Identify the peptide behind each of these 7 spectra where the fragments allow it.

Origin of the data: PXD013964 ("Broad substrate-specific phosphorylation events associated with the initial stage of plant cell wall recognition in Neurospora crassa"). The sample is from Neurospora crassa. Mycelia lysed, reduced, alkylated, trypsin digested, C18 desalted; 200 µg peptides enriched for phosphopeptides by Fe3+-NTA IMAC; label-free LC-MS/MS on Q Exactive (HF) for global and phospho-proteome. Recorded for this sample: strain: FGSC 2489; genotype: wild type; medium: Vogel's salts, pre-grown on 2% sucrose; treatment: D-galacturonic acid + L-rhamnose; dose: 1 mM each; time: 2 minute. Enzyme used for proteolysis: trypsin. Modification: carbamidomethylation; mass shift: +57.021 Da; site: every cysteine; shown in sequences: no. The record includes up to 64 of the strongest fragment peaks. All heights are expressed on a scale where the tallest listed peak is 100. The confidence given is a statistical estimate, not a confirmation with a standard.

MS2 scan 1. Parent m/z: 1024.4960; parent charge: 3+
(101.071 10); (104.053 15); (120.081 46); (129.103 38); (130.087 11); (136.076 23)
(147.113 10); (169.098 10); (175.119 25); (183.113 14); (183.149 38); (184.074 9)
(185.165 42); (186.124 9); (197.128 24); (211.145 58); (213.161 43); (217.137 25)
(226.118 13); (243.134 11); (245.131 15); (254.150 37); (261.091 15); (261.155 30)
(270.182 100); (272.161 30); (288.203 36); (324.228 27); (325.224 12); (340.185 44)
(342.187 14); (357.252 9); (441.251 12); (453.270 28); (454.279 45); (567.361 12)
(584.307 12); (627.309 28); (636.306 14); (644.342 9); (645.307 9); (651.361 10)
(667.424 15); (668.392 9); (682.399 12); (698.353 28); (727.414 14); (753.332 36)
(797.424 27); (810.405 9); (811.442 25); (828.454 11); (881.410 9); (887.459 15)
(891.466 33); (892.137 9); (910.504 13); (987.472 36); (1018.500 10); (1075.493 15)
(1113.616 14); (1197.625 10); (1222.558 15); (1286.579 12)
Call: LSALMEDQVPIIMENVFECTLDM[+15.9949]INK with an M+2 precursor [80%]; alternatively LSALMEDQVPIIMEN[+0.9840]VFECTLDM[+15.9949]INK with an M+1 precursor [5%]
From protein: Exportin-1 (NCU01820, Q7RWC2); Protein's organism: Neurospora crassa; Neutral mass: 3070.466 Da (M+2 peak)
Annotated peaks under the best match: 101.071: Imm-Q, 104.053: Imm-M, 120.081: Imm-F, 129.103: y1-H2O, 130.087: y1-NH3, 147.113: y1, 183.113: b2-H2O, 254.150: b3-H2O, 261.155: y2, 272.161: b3, 324.228: int. PII, 627.309: b6-H2O, 636.306: y5, 698.353: int. PIIMEN, 987.472: b9, 1197.625: b11, 1286.579: y10

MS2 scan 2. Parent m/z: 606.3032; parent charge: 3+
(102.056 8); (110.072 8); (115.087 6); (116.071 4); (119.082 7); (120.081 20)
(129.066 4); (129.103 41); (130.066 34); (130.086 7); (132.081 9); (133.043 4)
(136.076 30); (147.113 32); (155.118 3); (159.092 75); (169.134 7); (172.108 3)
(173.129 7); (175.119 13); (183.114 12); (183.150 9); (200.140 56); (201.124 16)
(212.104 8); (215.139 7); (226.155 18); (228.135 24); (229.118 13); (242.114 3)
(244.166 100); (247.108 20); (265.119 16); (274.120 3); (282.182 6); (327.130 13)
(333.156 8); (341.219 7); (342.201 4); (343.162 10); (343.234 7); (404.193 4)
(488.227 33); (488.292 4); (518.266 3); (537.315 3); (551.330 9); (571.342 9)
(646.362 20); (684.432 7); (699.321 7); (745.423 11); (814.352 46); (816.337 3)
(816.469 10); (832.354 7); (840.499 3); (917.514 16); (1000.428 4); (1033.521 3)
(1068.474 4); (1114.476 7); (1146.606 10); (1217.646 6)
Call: EYGRPNDWNIDLVPK with an M+1 precursor [80%]; alternatively EYGRPNDWN[+0.9840]IDLVPK [10%]
From protein: Rab GDP dissociation inhibitor (NCU05288, Q7S909); Protein's organism: Neurospora crassa; Neutral mass: 1815.888 Da (M+1 peak)
Annotated peaks under the best match: 102.056: a1, 129.103: y1-H2O, 130.086: y1-NH3, 136.076: Imm-Y, 147.113: y1, 159.092: Imm-W, 200.140: int. NI-CO, 201.124: int. ID-CO, 212.104: int. PN, 226.155: y2-H2O, 228.135: int. NI, 229.118: int. ID, 244.166: y2, 265.119: a2, 327.130: int. PND, 342.201: int. IDL, 343.162: int. NID, 343.234: y3, 488.227: b4-H2O, 571.342: y5, 684.432: y6, 699.321: b6-H2O, 814.352: b7-H2O, 832.354: b7, 1000.428: b8-H2O, 1114.476: b9-H2O

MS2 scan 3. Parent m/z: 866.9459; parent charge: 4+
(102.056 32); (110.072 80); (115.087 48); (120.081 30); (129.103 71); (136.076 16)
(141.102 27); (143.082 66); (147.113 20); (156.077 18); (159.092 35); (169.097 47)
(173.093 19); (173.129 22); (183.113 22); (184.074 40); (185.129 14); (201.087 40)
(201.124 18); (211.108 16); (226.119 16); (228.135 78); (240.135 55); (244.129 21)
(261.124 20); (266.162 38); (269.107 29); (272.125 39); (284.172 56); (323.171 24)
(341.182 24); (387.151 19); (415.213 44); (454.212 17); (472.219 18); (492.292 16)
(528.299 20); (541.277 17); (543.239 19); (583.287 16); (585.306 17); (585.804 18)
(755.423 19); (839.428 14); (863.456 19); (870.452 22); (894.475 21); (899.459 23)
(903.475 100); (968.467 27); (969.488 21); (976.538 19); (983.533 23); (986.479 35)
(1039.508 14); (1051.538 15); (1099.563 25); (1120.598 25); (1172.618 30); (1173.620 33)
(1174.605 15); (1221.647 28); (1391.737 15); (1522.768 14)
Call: AAEDGVDKLSIAAESSIPAATMLTHLDNIIMHK with an M+2 precursor [99%]
Elemental formula: C149H248N40O50S2; Explained intensity: 72%; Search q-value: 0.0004; From protein: Aspartate--tRNA ligase, cytoplasmic (NCU00915, Q7SFD2); Protein's organism: Neurospora crassa; Neutral mass: 3463.754 Da (M+2 peak)
Annotated peaks: 102.056: Imm-E, 110.072: Imm-H, 115.087: a2, 129.103: y1-H2O, 141.102: int. PA-CO, 143.082: b2, 147.113: y1, 169.097: int. PA, 173.093: int. AT, 173.129: int. LS-CO, 183.113: int. LS-H2O, 185.129: int. IA, 201.087: int. AE, 201.124: int. LS, 228.135: int. NI, 240.135: int. PAA, 244.129: a3, 266.162: y2-H2O, 269.107: int. MH, 272.125: b3, 284.172: y2, 341.182: int. PAAT, 387.151: b4, 415.213: y3, 528.299: y4, 541.277: b11-H2O^2, 543.239: b6, 585.306: int. PAATML, 585.804: b12^2, 755.423: y6, 870.452: y7, 894.475: y16-H2O^2, 903.475: y16^2, 968.467: b10-H2O, 983.533: y8, 986.479: b10, 1099.563: b11, 1120.598: y9, 1221.647: y10

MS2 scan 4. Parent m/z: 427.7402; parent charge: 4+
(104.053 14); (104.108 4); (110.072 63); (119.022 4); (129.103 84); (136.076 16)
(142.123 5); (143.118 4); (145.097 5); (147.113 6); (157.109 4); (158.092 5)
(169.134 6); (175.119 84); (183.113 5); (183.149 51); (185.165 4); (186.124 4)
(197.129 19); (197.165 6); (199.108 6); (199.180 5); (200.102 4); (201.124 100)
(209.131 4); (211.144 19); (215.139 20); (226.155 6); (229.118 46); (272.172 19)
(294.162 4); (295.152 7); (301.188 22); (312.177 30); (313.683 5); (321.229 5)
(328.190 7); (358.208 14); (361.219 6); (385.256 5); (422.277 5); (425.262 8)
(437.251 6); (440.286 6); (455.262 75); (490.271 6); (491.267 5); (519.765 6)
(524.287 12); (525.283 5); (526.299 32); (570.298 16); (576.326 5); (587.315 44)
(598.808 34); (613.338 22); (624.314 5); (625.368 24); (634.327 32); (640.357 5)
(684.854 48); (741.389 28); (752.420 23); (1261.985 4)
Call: KPLTAGCARPVMIHR with an M+1 precursor [99%]
Elemental formula: C73H127N25O18S2; Explained intensity: 37%; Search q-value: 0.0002; From protein: threonine--tRNA ligase (NCU02380, V5IKE8); Protein's organism: Neurospora crassa; Neutral mass: 1706.932 Da (M+1 peak)
Annotated peaks: 104.053: Imm-M, 110.072: Imm-H, 157.109: y1-H2O, 158.092: y1-NH3, 175.119: y1, 209.131: b2-NH3, 226.155: b2, 295.152: y2-NH3, 312.177: y2, 321.229: b3-H2O, 328.190: y5^2, 422.277: b4-H2O, 425.262: y3, 440.286: b4, 570.298: y9^2, 576.326: b11^2, 598.808: y10^2, 634.327: y11^2, 684.854: y12^2, 741.389: y13^2, 752.420: y6

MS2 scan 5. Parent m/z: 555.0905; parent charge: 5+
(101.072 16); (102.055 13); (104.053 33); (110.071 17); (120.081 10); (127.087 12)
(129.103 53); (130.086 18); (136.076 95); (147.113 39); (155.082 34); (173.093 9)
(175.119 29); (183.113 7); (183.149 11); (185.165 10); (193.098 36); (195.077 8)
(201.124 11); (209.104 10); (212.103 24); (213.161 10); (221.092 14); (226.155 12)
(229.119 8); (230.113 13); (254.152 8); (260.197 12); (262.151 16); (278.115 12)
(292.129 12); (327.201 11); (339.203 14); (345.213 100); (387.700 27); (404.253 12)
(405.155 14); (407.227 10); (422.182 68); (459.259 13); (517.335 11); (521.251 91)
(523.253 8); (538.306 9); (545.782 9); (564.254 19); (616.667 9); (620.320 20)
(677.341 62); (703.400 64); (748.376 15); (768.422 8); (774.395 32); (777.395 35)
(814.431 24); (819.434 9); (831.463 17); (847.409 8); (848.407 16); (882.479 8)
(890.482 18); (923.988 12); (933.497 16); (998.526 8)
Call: KFHAAQKEEKPLQVETMPGVVCSR with an M+2 precursor [90%]
Elemental formula: C120H197N35O36S2; Explained intensity: 36%; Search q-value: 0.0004; From protein: Histidine biosynthesis trifunctional protein (his-3, P07685); Protein's organism: Neurospora crassa; Neutral mass: 2770.416 Da (M+2 peak)
Annotated peaks: 101.072: Imm-Q, 102.055: Imm-E, 104.053: Imm-M, 110.071: Imm-H, 120.081: Imm-F, 175.119: y1, 254.152: int. PGV, 262.151: y2, 339.203: int. PLQ, 387.700: y7^2, 405.155: y3-NH3, 422.182: y3, 521.251: y4, 620.320: y5, 677.341: y6, 768.422: b13^2, 774.395: y7, 882.479: b15^2, 923.988: b16-H2O^2, 998.526: b17^2

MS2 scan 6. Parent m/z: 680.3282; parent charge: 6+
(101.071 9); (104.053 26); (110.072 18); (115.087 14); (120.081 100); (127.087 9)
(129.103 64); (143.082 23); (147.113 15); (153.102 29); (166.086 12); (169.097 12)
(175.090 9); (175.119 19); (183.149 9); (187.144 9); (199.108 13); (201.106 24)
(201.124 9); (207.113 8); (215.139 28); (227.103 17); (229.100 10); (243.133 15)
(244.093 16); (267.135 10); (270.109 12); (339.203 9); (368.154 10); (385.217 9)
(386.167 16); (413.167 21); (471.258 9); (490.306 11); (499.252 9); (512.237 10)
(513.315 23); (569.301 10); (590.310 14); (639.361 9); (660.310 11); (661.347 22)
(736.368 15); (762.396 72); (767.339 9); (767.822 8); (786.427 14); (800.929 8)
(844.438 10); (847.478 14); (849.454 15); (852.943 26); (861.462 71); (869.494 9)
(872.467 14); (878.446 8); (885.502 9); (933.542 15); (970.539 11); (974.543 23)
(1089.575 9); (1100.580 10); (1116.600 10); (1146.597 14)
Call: IEPEGEVFNPNEHEATFMAPMPDKEHNVVFHVQQK with an M+2 precursor [50%]
Neutral mass: 4075.926 Da (M+2 peak)
Annotated peaks: 101.071: Imm-Q, 104.053: Imm-M, 110.072: Imm-H, 120.081: Imm-F, 129.103: y1-H2O, 147.113: y1, 215.139: a2, 243.133: b2, 385.217: y3-H2O, 413.167: int. EPEG, 512.237: int. PEGEV, 639.361: y5, 786.427: y6, 844.438: y14-NH3^2, 852.943: y14^2, 885.502: y7

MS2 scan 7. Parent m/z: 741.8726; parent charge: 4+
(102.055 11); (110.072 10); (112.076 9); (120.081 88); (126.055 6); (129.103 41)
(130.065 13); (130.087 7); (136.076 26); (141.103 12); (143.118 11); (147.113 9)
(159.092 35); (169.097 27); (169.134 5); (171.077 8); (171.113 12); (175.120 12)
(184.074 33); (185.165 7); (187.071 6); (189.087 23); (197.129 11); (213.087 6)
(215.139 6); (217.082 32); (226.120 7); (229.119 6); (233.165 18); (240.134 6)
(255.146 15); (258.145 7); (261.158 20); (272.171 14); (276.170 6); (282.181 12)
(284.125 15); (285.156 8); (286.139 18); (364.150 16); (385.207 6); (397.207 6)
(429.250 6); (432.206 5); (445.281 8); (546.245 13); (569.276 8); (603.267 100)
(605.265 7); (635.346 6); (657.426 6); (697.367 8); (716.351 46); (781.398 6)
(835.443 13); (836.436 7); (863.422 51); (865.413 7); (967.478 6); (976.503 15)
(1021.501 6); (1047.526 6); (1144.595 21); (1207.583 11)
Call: SEFFKPVWGEIDGLVDPALFIGNCPR with an M+1 precursor [99%]
Elemental formula: C138H203N33O38S; Explained intensity: 76%; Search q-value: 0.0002; From protein: Adenylosuccinate lyase (ad-4, Q7SBI4); Protein's organism: Neurospora crassa; Neutral mass: 2963.461 Da (M+1 peak)
Annotated peaks: 102.055: Imm-E, 120.081: Imm-F, 141.103: int. PA-CO, 143.118: int. GL-CO, 159.092: Imm-W, 169.097: int. PA, 169.134: int. PV-CO, 171.113: int. GL, 175.120: y1, 187.071: int. GE, 189.087: a2, 197.129: int. PV, 213.087: int. DP, 217.082: b2, 229.119: int. ID, 233.165: int. LF-CO, 255.146: y2-NH3, 261.158: int. LF, 272.171: y2, 276.170: int. FK, 282.181: int. PAL, 284.125: int. DPA, 285.156: int. IGN, 286.139: int. IDG, 364.150: b3, 385.207: int. DGLV, 397.207: int. DPAL, 429.250: int. PALF, 432.206: y3, 445.281: int. ALFI, 546.245: y4, 569.276: int. PVWGE, 603.267: y5, 716.351: y6, 835.443: b7, 863.422: y7, 976.503: y8, 1021.501: b8, 1047.526: y9, 1144.595: y10, 1207.583: b10